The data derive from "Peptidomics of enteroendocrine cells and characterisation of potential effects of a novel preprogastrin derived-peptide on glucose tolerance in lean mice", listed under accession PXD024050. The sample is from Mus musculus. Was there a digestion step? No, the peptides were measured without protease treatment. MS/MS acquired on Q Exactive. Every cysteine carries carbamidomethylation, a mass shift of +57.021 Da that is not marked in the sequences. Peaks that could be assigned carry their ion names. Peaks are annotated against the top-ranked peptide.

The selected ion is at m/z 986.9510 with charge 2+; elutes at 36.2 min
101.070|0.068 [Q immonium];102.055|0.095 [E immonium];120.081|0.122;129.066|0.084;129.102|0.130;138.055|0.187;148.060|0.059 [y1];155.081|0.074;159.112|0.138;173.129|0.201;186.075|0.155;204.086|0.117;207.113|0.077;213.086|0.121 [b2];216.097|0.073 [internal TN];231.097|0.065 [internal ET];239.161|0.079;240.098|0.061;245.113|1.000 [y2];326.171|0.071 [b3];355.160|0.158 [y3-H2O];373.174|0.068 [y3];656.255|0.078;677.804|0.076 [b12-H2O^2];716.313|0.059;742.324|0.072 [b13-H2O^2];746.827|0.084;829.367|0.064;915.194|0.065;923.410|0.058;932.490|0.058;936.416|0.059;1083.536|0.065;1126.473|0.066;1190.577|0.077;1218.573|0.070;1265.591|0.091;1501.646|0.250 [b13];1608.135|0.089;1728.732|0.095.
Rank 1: DPIQKTDEETNTEVQPE
Probability: 90%
Calculated monoisotopic mass: 1971.8909 Da
Precursor error: -1.8 ppm
Bond coverage: 6 of 16
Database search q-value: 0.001
Protein match: Defensin, alpha, 40 (Defa40, L7N231)
Protein positions: 20-36